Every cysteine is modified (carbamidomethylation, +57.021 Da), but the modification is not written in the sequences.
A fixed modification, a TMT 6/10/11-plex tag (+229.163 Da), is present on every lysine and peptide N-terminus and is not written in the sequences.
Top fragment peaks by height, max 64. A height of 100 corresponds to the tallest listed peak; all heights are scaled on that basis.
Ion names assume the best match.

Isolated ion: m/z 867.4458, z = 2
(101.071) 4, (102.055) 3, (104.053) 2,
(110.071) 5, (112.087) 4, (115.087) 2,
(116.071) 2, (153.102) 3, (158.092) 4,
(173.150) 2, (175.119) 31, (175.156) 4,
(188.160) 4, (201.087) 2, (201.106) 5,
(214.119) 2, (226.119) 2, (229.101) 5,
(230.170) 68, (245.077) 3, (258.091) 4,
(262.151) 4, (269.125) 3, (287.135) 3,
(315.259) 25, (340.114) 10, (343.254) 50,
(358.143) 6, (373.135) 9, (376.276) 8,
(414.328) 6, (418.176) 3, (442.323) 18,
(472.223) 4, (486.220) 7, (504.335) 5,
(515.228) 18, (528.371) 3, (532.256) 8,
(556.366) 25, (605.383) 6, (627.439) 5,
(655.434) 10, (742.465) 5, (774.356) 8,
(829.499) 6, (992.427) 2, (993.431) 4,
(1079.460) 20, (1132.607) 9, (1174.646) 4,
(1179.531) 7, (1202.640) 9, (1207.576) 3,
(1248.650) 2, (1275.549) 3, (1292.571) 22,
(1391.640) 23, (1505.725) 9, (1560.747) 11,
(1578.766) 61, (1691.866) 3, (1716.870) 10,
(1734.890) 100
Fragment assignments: 230.170 is cleaved tag; 343.254 is b1; 175.119 is y1; 556.366 is b3; 315.259 is a1; 1391.640 is y14; 1292.571 is y13; 1079.460 is y11; 515.228 is y4-NH3; 442.323 is b2; 655.434 is b4; 1202.640 is b11; 532.256 is y4; 774.356 is y8; 829.499 is b6; 414.328 is a2; 358.143 is int. PME; 742.465 is b5; 229.101 is int. PM; 627.439 is a4; 201.106 is int. PM-CO; 158.092 is y1-NH3; 1174.646 is a11; 112.087 is imm. R-NH3; 287.135 is y2-NH3; 528.371 is a3; 1275.549 is y13-NH3; 418.176 is y3-NH3; 102.055 is imm. E; 214.119 is int. VN; 992.427 is y10; 104.053 is imm. M; 226.119 is int. GAP
Candidate peptides:
#1 LVNVSSMGGGAPMER: 99%
Modifications: only the fixed ones
Elemental formula: C69[13C]4H125N20[15N]O23S2
Theoretical neutral mass: 1732.8803 Da
Matched intensity: 57%
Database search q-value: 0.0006
Neutral mass: 1732.877 Da
Residues the ladder does not order: G8-A11, P12-E14

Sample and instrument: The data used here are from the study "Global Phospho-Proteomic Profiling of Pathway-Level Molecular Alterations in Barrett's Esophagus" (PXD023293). Sample: Homo sapiens. The sample: material: esophageal biopsy; multiplexed: Barrett's esophagus, paired adjacent normal and non-Barrett's control biopsies. The peptides come from proteins digested with trypsin. Data were collected on Q Exactive HF-X. These are deconvoluted peaks, so an ion of higher charge, the precursor included, can appear at its 1+ m/z.